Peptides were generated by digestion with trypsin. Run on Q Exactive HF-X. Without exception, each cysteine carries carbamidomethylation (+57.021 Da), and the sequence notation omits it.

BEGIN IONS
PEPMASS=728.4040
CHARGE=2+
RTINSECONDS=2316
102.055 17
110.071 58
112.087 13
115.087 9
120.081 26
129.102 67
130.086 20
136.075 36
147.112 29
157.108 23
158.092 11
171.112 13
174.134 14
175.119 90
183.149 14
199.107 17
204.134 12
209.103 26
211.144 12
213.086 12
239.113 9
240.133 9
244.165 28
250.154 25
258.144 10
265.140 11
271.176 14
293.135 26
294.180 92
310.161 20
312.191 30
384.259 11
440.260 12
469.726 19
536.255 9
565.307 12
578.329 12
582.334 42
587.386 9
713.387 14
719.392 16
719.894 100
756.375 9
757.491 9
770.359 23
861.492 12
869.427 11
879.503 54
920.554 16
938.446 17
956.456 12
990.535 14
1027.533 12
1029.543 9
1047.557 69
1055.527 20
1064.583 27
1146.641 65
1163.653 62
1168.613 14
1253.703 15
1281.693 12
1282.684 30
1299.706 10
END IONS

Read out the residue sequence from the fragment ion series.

The precursor appears at m/z 728.4040 with charge 2+; its neutral mass is 1454.793 Da.

The y-ion series, read from the C-terminus, with a start of 19.018 (water plus a proton):
y1 175.119: +156.101 = R
y(n) 587.386: +412.267 = a gap (residues unknown)
y(n) 757.491: +170.105 = a gap that may be A + V, or G + L/I (this step gives no order)
y(n) 920.554: +163.063 = Y
y(n) 1146.641: +226.087 = a gap that may be E + P (this step gives no order)
y(n) 1299.706: +153.065 = H(+15.99)
Last y ion to whole peptide (MH+): 156.09 = R

b ladder as read from the N-terminus, with a proton (1.007) as the base:
b(n) 310.161: +309.154 = a gap (residues unknown)
b(n) 536.255: +226.094 = a gap that may be E + P (this step gives no order)
b(n) 770.359: +234.104 = a gap that may be A + Y, or F + S, or H + P (this step gives no order)
b(n) 869.427: +99.068 = V
b(n) 956.456: +87.029 = S
b(n) 1055.527: +99.071 = V
b(n) 1168.613: +113.086 = L/I
b(n) 1281.693: +113.080 = L/I
From the last b ion to the whole peptide (MH+ - H2O): 156.10 = R

The complement of y 757.491 lies 71.04 from b 770.359: A

Partial sequence: RH[Oxidation][226.094]YAVSVLLR. Leu and Ile weigh the same, so both are written L.

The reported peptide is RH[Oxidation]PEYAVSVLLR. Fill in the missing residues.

226.094 = PE (calculated 226.095)
Whole peptide: calculated 1454.799 Da, measured 1454.793.

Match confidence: very likely, 90%
Fragment ions:
102.06	Imm-E
110.07	Imm-H
112.09	Imm-R-NH3
136.08	Imm-Y
157.11	y1-H2O
158.09	y1-NH3
171.11	int. AV
175.12	y1
240.13	int. AVS-H2O
258.14	int. AVS
271.18	y2-NH3
293.14	b2-NH3
310.16	b2
384.26	y3-NH3
469.73	b8-H2O++
536.26	b4
565.31	y10-NH3++
587.39	y5
719.39	precursor-H2O++
719.89	precursor-NH3++
757.49	y7
770.36	b6
869.43	b7
920.55	y8
938.45	b8-H2O
956.46	b8
1027.53	a9
1055.53	b9
1146.64	y10
1168.61	b10
1253.70	a11
1281.69	b11
1282.68	y11-NH3
1299.71	y11